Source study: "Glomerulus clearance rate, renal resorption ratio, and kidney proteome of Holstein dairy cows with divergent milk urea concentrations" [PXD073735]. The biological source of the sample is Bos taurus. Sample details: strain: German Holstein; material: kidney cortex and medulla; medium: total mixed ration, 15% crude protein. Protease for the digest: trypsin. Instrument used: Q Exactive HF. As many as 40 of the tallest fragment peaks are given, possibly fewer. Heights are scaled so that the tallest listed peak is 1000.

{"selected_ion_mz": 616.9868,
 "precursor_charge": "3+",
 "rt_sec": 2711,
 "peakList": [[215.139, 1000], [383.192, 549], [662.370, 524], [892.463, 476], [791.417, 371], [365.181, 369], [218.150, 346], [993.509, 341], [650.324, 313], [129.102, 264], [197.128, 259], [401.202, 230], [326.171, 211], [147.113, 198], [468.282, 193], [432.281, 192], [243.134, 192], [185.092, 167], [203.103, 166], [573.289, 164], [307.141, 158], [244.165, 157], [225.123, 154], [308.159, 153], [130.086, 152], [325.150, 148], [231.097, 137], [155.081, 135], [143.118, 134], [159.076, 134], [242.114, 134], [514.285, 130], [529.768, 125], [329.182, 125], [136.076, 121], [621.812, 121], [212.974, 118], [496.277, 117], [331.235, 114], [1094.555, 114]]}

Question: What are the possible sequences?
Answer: EITGIGPSTTTETETIAK (high)

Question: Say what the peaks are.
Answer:
mz,ion
129.102,y1-H2O
130.086,y1-NH3
147.113,y1
155.081,internal GP
159.076,internal TG
185.092,internal PS
203.103,internal TT
215.139,a2
218.150,y2
225.123,b2-H2O
231.097,internal TE
242.114,internal GPS
243.134,b2
326.171,b3-H2O
329.182,internal TGIG
331.235,y3
383.192,b4-H2O
401.202,b4
432.281,y4
496.277,b5-H2O
514.285,b5
662.370,y6
791.417,y7
892.463,y8
993.509,y9
1094.555,y10

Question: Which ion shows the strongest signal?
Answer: m/z 215.139 = a2; the first 2 residues (EI), charge 1+, minus CO.

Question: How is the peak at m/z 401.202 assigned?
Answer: mz=401.202; ion=b4; description=the first 4 residues (EITG), charge 1+

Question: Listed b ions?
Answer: b2, b4 and b5.